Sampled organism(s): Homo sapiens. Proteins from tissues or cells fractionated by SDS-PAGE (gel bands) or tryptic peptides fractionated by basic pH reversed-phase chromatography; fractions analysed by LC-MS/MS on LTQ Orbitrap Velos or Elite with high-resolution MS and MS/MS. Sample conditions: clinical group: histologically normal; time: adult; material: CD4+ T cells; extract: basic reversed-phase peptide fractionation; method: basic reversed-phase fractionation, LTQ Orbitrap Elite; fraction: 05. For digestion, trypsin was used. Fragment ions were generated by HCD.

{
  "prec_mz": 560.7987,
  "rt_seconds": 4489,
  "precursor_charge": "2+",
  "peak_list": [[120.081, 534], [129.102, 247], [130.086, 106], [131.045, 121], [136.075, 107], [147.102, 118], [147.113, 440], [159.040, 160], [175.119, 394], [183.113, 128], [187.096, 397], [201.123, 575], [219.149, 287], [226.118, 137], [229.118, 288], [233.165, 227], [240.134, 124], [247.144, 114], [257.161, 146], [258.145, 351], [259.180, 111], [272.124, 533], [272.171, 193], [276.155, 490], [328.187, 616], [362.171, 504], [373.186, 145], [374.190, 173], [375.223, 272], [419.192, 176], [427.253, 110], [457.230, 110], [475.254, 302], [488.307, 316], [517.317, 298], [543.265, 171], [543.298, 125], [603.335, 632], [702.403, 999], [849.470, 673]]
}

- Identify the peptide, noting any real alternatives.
  [+43.0058]-DLFVDLVEK - 99%

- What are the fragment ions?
  immonium F 120.081
y1-H2O 129.102
y1-NH3 130.086
a1 131.045
y1 147.113
b1 159.040
int. DL-CO 201.123
int. FV-CO 219.149
int. DL 229.118
int. FV 247.144
y2-H2O 258.145
b2 272.124
y2 276.155
int. VDL 328.187
int. FVD 362.171
y3 375.223
b3 419.192
int. VDLV 427.253
int. DLVE 457.230
int. LFVD 475.254
y4 488.307
y5 603.335
y6 702.403
y7 849.470

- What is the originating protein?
  Acidic fibroblast growth factor intracellular-binding protein (FIBP, O43427), residues 301 to 309.

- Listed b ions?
  b1, b2 and b3.